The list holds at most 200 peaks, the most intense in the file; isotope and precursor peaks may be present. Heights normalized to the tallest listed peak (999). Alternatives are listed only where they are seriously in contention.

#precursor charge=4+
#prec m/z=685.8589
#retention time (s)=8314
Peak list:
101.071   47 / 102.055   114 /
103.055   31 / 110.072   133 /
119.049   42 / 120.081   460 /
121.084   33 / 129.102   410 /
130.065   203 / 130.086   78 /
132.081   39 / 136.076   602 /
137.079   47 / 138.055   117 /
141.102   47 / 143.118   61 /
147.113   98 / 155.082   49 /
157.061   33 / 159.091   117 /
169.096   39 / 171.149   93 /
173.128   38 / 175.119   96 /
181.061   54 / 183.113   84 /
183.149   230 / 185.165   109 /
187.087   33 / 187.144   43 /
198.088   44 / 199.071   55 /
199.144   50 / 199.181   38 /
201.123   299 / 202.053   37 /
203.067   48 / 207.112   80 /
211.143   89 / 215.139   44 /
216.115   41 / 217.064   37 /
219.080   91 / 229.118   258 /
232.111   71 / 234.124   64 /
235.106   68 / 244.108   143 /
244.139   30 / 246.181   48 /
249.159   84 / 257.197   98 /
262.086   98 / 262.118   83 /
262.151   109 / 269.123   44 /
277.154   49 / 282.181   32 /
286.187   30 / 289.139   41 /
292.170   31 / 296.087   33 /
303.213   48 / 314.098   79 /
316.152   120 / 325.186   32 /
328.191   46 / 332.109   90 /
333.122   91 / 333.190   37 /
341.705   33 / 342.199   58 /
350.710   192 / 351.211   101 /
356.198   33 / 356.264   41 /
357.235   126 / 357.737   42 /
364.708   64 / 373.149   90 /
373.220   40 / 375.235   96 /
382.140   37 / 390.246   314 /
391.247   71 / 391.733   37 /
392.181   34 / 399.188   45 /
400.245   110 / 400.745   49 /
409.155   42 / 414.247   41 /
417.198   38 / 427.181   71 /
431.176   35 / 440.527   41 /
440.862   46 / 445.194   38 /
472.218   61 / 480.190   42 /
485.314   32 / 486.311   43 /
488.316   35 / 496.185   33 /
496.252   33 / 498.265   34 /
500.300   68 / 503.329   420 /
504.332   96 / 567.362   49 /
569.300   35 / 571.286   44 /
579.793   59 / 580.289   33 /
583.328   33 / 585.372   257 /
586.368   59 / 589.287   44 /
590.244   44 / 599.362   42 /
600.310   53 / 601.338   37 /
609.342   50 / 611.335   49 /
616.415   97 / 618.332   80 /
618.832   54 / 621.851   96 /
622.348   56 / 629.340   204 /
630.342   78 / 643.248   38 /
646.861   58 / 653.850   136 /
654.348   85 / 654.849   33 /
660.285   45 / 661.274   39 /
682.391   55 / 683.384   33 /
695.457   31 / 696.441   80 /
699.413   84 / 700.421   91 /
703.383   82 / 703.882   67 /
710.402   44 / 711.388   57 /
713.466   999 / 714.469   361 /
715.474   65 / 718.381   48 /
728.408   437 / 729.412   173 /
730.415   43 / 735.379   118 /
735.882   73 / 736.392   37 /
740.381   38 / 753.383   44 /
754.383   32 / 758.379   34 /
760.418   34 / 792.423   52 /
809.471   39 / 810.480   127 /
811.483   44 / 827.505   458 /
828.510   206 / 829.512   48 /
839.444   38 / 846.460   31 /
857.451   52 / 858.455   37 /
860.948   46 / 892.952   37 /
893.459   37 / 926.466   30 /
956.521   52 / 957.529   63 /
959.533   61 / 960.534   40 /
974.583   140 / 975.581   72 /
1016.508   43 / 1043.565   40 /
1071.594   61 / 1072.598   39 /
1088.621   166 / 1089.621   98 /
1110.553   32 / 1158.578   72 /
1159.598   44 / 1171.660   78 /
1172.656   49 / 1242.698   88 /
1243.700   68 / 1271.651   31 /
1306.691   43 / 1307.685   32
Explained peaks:
ion	m/z
Imm-E	102.055
Imm-F	120.081
Imm-F M+1	121.084
b2²⁺	129.102
y1-NH3	130.086
Imm-Y	136.076
Imm-Y M+1	137.079
y1	147.113
Imm-W	159.091
internal VV-CO	171.149
internal IS-CO	173.128
internal IS-H2O	183.113
internal PI-CO	183.149
internal VV	199.144
internal IS	201.123
internal SD	203.067
internal YA-CO	207.112
internal PI	211.143
internal AM(ox)	219.080
internal EV	229.118
internal NF-CO	234.124
internal YA	235.106
internal GW	244.108
internal SR	244.139
internal LY-CO	249.159
b2	257.197
internal M(ox)N	262.086
internal NF	262.118
internal LY	277.154
y2-NH3	286.187
y2	303.213
internal ESD-H2O	314.098
internal VES	316.152
internal NPI	325.186
internal ESD	332.109
internal AM(ox)N	333.122
b6-NH3²⁺	356.198
y6²⁺	357.235
y6²⁺ M+1	357.737
b6²⁺	364.708
internal GWE	373.149
y3-NH3	373.220
internal YAM(ox)	382.140
y3	390.246
y3 M+1	391.247
internal DLY	392.181
internal M(ox)NF	409.155
internal VESD	431.176
internal ESDL	445.194
internal GWEV	472.218
internal AM(ox)NF	480.190
y4-H2O	485.314
internal YAM(ox)N	496.185
b4	500.300
y4	503.329
y4 M+1	504.332
internal PIISR	567.362
b10²⁺	579.793
b5-H2O	611.335
y5	616.415
y10²⁺	618.332
y10²⁺ M+1	618.832
y11-CH4SO²⁺	621.851
y11-CH4SO²⁺ M+1	622.348
b5	629.340
b5 M+1	630.342
y11²⁺	653.850
y11²⁺ M+1	654.348
y11²⁺ M+2	654.849
y6-H2O	695.457
y6-NH3	696.441
y12-CH4SO²⁺	703.383
y12-CH4SO²⁺ M+1	703.882
b6-H2O	710.402
b6-NH3	711.388
y6	713.466
y6 M+1	714.469
y6 M+2	715.474
b6	728.408
b6 M+1	729.412
b6 M+2	730.415
y12²⁺	735.379
y12²⁺ M+1	735.882
b13²⁺	753.383
b7-H2O	809.471
y7-NH3	810.480
y7-NH3 M+1	811.483
y7	827.505
y7 M+1	828.510
y7 M+2	829.512
y15-CH4SO²⁺	860.948
y15²⁺	892.952
y15²⁺ M+1	893.459
b8	956.521
b8 M+1	957.529
y8	974.583
y8 M+1	975.581
y9-NH3	1071.594
y9-NH3 M+1	1072.598
y9	1088.621
y9 M+1	1089.621
b10	1158.578
y10-CH4SO	1171.660
y10-CH4SO M+1	1172.656
y11-CH4SO	1242.698
y11-CH4SO M+1	1243.700
b11	1271.651
y11	1306.691
y11 M+1	1307.685
Interpretation: KKGWEVVESDLYAM(ox)NFNPIISRK
Confidence: almost certain, 99%
Formula: C124H194N32O36S; Theoretical neutral mass: 2739.4054 Da; Precursor error: +0.4 ppm; Matched intensity: 71%; Bond coverage: 18 of 22; From protein: NAD(P)H dehydrogenase [quinone] 1 (NQO1, P15559); Protein's organism: Homo sapiens

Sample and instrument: Organism: Homo sapiens. The sample: material: primary fibroblasts; treatment: untreated control; extract: cytoplasmic fraction; method: LC-MS/MS data-dependent, Q Exactive, label-free. Protease used: trypsin. The peptide ions were fragmented by HCD.